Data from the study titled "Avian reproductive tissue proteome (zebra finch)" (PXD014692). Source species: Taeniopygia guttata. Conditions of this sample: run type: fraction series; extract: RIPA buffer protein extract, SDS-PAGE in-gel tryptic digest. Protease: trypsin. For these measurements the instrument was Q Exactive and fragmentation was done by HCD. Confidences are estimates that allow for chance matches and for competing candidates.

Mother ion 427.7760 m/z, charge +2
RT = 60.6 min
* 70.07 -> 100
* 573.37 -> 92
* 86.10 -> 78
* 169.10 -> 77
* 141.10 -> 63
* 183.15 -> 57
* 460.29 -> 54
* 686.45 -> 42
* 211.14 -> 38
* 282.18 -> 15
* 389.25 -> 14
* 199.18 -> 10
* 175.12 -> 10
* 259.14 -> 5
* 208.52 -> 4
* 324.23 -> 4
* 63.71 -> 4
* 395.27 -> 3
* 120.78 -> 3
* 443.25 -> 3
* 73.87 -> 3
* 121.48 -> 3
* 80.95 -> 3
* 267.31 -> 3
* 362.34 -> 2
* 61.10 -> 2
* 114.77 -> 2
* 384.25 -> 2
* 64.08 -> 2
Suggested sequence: APIIAITR
Estimated probability: 99%
Runners-up: none
Mods: none; Formula: C39H71N11O10; Mass error: -1.3 ppm; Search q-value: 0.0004; From protein: Pyruvate kinase (PKM, A0A674HRJ9); Order not fixed by the main ion series: A1-P2, I6-T7
Assignments: 70.07 (imm. P) | 86.10 (imm. L/I) | 141.10 (a2) | 169.10 (b2) | 175.12 (y1) | 183.15 (int PI-CO) | 211.14 (int PI) | 259.14 (y2-NH3) | 282.18 (b3) | 324.23 (int PII) | 389.25 (y3) | 395.27 (b4) | 460.29 (y4) | 573.37 (y5) | 686.45 (y6)